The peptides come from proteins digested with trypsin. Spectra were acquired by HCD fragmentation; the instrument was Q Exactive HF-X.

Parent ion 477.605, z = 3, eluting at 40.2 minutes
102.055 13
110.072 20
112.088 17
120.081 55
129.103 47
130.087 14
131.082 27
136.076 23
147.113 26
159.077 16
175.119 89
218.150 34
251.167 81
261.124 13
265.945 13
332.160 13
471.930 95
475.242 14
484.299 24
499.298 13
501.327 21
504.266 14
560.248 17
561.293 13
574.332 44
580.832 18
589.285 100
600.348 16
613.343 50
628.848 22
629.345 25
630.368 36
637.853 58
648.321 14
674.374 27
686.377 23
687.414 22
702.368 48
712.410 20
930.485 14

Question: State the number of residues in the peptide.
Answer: The peptide is 12 residues long.

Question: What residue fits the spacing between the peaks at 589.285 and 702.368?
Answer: That is a gap of 113.083, so it matches leucine or isoleucine (L/I) (residue mass 113.084).

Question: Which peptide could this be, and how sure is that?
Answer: RNFGNIVEGLRR, firm

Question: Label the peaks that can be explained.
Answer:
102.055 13 Imm-E
110.072 20 unknown
112.088 17 Imm-R-NH3
120.081 55 Imm-F
129.103 47 unknown
130.087 14 unknown
131.082 27 unknown
136.076 23 unknown
147.113 26 unknown
159.077 16 unknown
175.119 89 y1
218.150 34 unknown
251.167 81 y4++
261.124 13 unknown
265.945 13 unknown
332.160 13 unknown
471.930 95 parent-NH3+++
475.242 14 b4
484.299 24 y4-NH3
499.298 13 unknown
501.327 21 y4
504.266 14 unknown
560.248 17 unknown
561.293 13 a5
574.332 44 unknown
580.832 18 y10++
589.285 100 b5
600.348 16 unknown
613.343 50 y5-NH3
628.848 22 b11++
629.345 25 y11-NH3++
630.368 36 y5
637.853 58 y11++
648.321 14 unknown
674.374 27 a6
686.377 23 unknown
687.414 22 unknown
702.368 48 b6
712.410 20 y6-NH3
930.485 14 b8

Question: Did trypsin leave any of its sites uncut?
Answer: It contains 2, located after R1 and R11.

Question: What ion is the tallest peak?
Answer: Ion: b5. m/z: 589.285. Corresponds to the first 5 residues (RNFGN), charge 1+.

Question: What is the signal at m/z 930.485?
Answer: At m/z 930.485 the ion is b8, which denotes the first 8 residues (RNFGNIVE), charge 1+.

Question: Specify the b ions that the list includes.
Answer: b4, b5, b6, b8 and b11.